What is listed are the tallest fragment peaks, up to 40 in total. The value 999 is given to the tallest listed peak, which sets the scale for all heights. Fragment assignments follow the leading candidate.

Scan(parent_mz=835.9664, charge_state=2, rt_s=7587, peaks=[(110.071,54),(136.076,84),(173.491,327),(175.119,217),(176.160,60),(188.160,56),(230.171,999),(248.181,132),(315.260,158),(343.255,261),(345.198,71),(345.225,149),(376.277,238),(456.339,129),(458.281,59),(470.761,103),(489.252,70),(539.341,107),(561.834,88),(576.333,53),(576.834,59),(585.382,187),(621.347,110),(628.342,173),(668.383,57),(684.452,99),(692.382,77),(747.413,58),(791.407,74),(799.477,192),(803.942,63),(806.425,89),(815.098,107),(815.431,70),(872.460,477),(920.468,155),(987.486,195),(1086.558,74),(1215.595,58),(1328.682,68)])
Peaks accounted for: y1+ 175.119, y3+ 345.225, y7+ 815.431, y8+ 872.460, y9+ 987.486, y10+ 1086.558, y11+ 1215.595, y12+ 1328.682, b1+ 343.255, b2+ 456.339, b3+ 585.382, b4+ 684.452, b5+ 799.477, a1+ 315.260, intact tag 230.171
Likeliest peptide: (+229.16)-LIEVN(+0.98)GQNVEGLR 99%
Formula: C69[13C]4H124N19[15N]O24; Error: -1.2 ppm; Intensity explained: 57%; Bond coverage: 8 of 12; Observed mass: 1669.918 Da; Residues the ladder does not order: Q7-E10, G11-L12

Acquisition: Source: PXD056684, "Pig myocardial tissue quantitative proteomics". Species: Sus scrofa domesticus. Myocardial proteins were digested with trypsin on 30K filters and labelled with TMT10plex. Peptides were separated on a 50 cm C18 nano-column with a 300 min gradient and analysed on an Orbitrap Fusion by DDA with HCD fragmentation. Sample conditions: strain: Large White; material: myocardial tissue. Protein digestion was performed with trypsin. Fragmentation by HCD; spectra measured on Orbitrap Fusion.